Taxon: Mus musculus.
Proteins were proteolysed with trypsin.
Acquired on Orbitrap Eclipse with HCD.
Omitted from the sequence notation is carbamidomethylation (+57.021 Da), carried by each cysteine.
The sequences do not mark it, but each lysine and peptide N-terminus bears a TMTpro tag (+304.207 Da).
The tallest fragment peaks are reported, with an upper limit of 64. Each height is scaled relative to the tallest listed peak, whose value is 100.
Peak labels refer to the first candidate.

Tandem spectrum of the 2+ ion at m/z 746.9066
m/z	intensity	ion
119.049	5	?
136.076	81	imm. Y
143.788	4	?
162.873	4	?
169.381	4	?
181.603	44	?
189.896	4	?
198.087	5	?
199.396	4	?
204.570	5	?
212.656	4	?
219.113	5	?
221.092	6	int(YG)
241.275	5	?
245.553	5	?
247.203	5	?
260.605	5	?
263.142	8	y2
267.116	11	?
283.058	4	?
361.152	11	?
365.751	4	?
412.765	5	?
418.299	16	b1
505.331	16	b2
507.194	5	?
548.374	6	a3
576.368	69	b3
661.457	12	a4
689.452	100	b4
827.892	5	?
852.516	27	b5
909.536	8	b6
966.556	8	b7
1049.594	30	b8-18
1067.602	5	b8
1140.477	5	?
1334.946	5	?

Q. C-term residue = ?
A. L/I, that is, leucine or isoleucine.

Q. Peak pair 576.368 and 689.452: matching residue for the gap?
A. The gap comes to 113.084. The residue that fits is leucine or isoleucine (L/I), residue mass 113.084.

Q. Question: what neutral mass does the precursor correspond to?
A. It is 1491.799 Da, since (m/z − 1.00728) × 2 gives that value.

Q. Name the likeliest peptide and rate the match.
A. LSAIYGGTYML
Est. probability: 99%
Not ruled out: none found

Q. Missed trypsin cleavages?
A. No missed sites.

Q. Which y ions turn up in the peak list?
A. y2.